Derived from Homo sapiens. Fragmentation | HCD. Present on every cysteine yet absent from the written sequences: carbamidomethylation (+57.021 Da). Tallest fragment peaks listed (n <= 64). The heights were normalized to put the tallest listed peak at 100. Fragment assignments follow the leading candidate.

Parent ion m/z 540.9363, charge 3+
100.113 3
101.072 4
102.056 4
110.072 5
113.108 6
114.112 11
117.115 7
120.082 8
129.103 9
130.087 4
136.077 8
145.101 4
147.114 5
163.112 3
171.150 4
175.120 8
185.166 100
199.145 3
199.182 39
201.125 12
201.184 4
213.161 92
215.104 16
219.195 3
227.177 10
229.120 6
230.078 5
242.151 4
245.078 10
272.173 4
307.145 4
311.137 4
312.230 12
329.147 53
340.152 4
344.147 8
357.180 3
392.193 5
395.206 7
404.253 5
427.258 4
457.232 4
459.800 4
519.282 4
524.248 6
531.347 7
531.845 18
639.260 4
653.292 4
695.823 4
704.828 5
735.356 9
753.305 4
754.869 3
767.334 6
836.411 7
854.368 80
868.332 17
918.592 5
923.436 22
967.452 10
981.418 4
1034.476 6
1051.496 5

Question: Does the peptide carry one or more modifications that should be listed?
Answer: No reportable modification.

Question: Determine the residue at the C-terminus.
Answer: K (lysine).

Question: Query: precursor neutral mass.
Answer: With 1.00728 as the proton mass, (m/z − 1.00728) × 3 = 1619.787 Da.

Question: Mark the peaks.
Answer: 147.114 [y1] | 404.253 [y3] | 519.282 [y4] | 735.356 [y6] | 836.411 [y7] | 923.436 [y8] | 1051.496 [y9] | 704.828 [y12++] | 213.161 [b2] | 457.232 [b4] | 129.103 [y1-H2O] | 130.087 [y1-NH3] | 1034.476 [y9-NH3] | 695.823 [y12-H2O++] | 185.166 [a2] | 344.147 [int(VED)] | 357.180 [int(DLQ)] | 101.072 [imm(Q)] | 102.056 [imm(E)]

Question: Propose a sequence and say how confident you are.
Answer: IVEDLQSTSEDKEK
Match probability: 0.99

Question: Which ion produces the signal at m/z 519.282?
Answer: m/z: 519.282 | Ion: y4 | Description: the last 4 residues (DKEK), charge 1+